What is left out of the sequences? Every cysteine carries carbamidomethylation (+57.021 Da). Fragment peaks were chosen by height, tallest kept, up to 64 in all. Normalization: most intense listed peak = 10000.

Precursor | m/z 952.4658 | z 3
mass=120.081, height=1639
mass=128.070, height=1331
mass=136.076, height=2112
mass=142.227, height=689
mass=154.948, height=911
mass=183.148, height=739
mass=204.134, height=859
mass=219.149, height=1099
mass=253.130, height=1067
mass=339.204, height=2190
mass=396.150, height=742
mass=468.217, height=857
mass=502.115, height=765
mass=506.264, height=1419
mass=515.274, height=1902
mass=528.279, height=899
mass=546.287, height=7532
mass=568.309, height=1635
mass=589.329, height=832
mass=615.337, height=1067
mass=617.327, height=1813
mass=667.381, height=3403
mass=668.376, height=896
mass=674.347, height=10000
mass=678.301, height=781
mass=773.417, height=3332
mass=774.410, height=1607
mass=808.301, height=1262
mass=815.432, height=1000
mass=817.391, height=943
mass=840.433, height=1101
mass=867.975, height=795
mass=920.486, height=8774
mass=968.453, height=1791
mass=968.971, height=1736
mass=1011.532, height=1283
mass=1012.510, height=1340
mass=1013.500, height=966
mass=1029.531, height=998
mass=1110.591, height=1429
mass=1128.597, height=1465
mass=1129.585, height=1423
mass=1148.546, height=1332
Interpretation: PIQTQVFNTVYNSDDNVFVGAPTGSGK 90%
PTMs: none
Chemical formula: C126H191N33O43
Theoretical neutral mass: 2854.3774 Da
Precursor error: -0.6 ppm
Share of listed intensity explained: 64%
Backbone bonds with an ion: 11 of 26
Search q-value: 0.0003
From protein: U5 small nuclear ribonucleoprotein 200 kDa helicase (SNRNP200, O75643)
Species: Homo sapiens
Termini: one end was not made by the enzyme
Identified fragments: 120.081 -> imm. F, 136.076 -> imm. Y, 183.148 -> a2+, 204.134 -> y2+, 339.204 -> b3+, 528.279 -> y6-H2O+, 546.287 -> y6+, 568.309 -> b5+, 617.327 -> y7+, 667.381 -> b6+, 674.347 -> y8+, 773.417 -> y9+, 920.486 -> y10+, 1011.532 -> b9-H2O+, 1012.510 -> b9-NH3+, 1029.531 -> b9+, 1110.591 -> b10-H2O+, 1128.597 -> b10+

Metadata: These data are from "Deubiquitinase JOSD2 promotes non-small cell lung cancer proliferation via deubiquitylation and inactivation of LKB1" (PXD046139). The biological source of the sample is Homo sapiens. Recorded for this sample: material: cell lysate affinity pull-down. Digestion of the proteins employed trypsin. Fragmentation was carried out by HCD, with Q Exactive Plus as the instrument.